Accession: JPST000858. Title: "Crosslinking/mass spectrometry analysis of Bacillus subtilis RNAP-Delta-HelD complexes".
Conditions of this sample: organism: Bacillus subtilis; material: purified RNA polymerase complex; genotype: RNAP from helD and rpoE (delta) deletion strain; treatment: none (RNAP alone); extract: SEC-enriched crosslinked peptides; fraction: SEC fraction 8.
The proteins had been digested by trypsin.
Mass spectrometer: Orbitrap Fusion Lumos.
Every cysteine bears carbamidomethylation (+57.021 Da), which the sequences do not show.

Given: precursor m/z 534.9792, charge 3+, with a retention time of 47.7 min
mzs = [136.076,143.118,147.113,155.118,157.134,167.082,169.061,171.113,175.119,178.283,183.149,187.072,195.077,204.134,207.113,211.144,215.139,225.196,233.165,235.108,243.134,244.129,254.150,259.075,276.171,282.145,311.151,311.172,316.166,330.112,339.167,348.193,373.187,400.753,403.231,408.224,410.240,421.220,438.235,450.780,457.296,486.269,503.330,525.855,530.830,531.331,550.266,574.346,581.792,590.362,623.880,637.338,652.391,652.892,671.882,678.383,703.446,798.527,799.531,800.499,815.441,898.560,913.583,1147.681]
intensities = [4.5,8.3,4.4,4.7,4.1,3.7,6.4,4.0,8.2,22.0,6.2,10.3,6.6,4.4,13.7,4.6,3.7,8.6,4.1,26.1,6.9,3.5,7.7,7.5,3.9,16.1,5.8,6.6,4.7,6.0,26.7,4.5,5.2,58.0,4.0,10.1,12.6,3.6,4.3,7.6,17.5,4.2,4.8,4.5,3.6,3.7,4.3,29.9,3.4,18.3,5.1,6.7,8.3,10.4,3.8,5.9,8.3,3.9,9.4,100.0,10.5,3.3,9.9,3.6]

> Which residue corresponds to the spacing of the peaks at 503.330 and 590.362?
The distance between the peaks is 87.032, which fits the residue mass of serine (S), 87.032.

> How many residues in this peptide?
It has 15 residues.

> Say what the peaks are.
internal-GL-CO 143.12, b2-H2O 169.06, internal-GL 171.11, y1 175.12, internal-LP-CO 183.15, b2 187.07, internal-SF-CO 207.11, internal-LP 211.14, internal-SF 235.11, internal-GVS 244.13, b3-H2O 282.15, b4-H2O 339.17, internal-SFL 348.19, y7 2+ 400.75, b5-H2O 438.24, y8 2+ 457.30, y4 503.33, y9 2+ 530.83, y9 2+ M+1 531.33, y10 2+ 574.35, y5 590.36, y11 2+ 623.88, y12 2+ 652.39, y12 2+ M+1 652.89, y6 703.45, y7 800.50, y8 913.58, y10 1147.68

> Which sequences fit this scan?
* EGLGVSFLPLSTVKR (99%)

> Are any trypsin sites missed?
1, C-terminal to K14.

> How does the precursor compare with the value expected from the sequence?
The calculated m/z equals 534.9786; accordingly, the error equals +1.0 ppm.

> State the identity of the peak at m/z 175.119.
What appears at m/z 175.119 is y1, namely the last residue (R), charge 1+.